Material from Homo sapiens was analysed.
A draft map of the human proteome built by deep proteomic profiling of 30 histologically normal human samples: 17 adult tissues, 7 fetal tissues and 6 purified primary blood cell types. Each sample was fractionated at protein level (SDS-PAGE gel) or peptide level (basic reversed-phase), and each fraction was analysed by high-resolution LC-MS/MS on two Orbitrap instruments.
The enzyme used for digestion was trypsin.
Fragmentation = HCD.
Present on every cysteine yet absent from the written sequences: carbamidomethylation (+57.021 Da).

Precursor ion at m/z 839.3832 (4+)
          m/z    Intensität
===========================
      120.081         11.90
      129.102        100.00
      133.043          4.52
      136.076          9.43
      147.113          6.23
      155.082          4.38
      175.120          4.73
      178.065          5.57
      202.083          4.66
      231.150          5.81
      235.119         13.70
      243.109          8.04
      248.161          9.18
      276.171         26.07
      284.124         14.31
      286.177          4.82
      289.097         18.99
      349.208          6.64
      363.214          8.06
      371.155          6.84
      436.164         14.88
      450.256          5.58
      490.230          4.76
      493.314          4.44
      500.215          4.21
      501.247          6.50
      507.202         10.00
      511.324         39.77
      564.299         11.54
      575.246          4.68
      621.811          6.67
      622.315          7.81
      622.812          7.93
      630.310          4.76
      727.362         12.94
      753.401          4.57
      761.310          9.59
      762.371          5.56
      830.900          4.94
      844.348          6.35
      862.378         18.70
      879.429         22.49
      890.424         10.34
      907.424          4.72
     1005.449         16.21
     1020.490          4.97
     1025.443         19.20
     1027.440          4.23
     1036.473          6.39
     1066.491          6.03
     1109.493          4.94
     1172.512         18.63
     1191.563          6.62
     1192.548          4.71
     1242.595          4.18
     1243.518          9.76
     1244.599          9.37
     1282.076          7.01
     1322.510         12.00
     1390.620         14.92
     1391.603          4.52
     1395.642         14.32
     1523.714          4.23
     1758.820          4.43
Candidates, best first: {"FKPGESFGGETSNSGDPHKGFSVDYYNTTTK": 0.99}
Elemental formula: C148H212N38O52
Calculated monoisotopic mass: 3353.5113 Da
Mass error: -2.3 ppm
Source protein: A-kinase anchor protein 3 (AKAP3, O75969)
Organism: Homo sapiens
Precursor neutral mass: 3353.504 Da
Peaks accounted for:
120.081  imm F
129.102  y1-H2O
136.076  imm Y
147.113  y1
248.161  y2
276.171  b2
284.124  PGE internal
349.208  y3
363.214  PHK internal
371.155  PGES internal
450.256  y4
564.299  y5
575.246  PGESFG internal
727.362  y6
762.371  y13^2
830.900  y14^2
879.429  y15^2
890.424  y7
907.424  b9
1005.449  y8
1036.473  b10
1191.563  y10
1395.642  y12